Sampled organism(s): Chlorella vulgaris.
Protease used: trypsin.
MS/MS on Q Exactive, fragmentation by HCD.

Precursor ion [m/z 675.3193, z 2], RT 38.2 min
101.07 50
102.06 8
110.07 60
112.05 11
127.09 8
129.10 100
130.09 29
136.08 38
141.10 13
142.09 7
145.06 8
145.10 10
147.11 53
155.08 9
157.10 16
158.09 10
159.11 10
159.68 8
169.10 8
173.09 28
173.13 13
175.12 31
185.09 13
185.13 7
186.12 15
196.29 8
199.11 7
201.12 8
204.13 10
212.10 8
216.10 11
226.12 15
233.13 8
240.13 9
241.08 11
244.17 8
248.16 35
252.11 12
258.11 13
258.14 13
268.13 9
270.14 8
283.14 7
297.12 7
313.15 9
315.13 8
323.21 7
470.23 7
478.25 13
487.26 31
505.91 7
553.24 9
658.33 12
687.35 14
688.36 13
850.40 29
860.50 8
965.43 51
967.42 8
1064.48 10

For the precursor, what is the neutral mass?
1348.624 Da, where the mass equals 2 times (m/z − 1.00728).

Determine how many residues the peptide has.
12 residues long.

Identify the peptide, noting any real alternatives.
1. SPTVDYAEPSQR - 99%

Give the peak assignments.
101.07	imm(Q)
102.06	imm(E)
136.08	imm(Y)
157.10	a2
158.09	y1-NH3
175.12	y1
185.09	b2
258.14	a3
268.13	b3-H2O
313.15	int(PSQ)
470.23	y4-NH3
487.26	y4
687.35	y6
850.40	y7
965.43	y8
1064.48	y9